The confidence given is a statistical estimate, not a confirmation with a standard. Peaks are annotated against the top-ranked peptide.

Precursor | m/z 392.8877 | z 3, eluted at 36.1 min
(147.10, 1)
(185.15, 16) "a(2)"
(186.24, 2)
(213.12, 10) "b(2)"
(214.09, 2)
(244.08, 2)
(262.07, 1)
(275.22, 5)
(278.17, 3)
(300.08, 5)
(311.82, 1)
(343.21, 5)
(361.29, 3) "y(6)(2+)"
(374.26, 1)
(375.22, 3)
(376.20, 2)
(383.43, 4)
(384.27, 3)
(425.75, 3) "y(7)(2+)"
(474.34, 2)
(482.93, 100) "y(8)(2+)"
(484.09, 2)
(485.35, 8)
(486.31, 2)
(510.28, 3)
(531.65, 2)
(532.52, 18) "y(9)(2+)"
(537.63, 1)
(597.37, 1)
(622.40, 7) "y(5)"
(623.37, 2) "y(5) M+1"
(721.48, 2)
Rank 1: IVNEVPHVNR
Reliability: 99%
Not ruled out: none close
Chemical formula: C51H85N17O15
Calculated monoisotopic mass: 1175.6411 Da
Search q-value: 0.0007
Species: Thermaerobacillus caldiproteolyticus
Residues whose order the peaks leave open: P6-R10

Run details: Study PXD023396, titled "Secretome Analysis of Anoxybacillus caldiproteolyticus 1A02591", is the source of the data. Source species: Thermaerobacillus caldiproteolyticus. The sample: strain: 1A02591; material: culture supernatant (secretome); medium: casein medium (0.3% casein, 0.2% yeast extract, artificial seawater, pH 7.5); time: 12 h growth at 55°C; extract: TCA/acetone precipitated proteins, trypsin digest; genome: JAEILW000000000. Cleavage enzyme: trypsin. Spectra were recorded on LTQ Orbitrap Elite using CID fragmentation. MS2 resolution: low (0.5 m/z tolerance).